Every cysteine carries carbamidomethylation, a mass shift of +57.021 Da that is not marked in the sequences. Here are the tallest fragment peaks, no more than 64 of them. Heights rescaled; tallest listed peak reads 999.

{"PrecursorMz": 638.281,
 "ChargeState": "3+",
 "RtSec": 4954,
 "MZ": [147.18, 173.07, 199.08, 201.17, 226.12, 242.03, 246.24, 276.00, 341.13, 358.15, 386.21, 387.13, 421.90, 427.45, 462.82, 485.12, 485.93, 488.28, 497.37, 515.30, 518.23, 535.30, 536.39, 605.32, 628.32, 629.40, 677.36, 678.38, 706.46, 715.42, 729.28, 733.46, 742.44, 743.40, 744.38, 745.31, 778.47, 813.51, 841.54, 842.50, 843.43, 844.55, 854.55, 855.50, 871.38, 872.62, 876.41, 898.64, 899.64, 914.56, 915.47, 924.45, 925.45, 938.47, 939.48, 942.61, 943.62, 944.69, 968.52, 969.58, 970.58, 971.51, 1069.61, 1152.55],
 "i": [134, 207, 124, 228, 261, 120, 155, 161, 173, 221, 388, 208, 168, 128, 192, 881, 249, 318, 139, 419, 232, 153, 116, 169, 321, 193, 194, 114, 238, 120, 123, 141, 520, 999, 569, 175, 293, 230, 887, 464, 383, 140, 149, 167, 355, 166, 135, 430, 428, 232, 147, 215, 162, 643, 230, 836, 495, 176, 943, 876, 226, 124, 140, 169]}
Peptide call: MDAGIICDVCTCELQK (fairly confident)
Modified residues: only the fixed ones
Molecular formula: C76H129N21O28S4
Calculated monoisotopic mass: 1911.8199 Da
Intensity explained: 19%
Bonds covered: 6 of 15
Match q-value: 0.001
Protein match: Integrin beta-4 (ITGB4, P16144)
Organism: Homo sapiens
Measured neutral mass: 1911.821 Da
Stretches of unproven order: M1-C7, C12-Q15
Peak labels:
y1: 147.18
b5 or b9 2+: 488.28
y5: 677.36
b7-H2O: 743.40
b7-H2O isotope: 744.38
y6: 778.47
b8: 876.41
y7: 938.47
y7 isotope: 939.48
y9: 1152.55

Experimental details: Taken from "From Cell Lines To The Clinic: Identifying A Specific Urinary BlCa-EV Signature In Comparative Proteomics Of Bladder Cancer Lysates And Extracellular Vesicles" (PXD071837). The sample was taken from Homo sapiens. Proteins were digested with trypsin. Fragmentation by HCD; spectra measured on Orbitrap Eclipse. Fragments were measured at unit resolution, so match them within 0.5 m/z.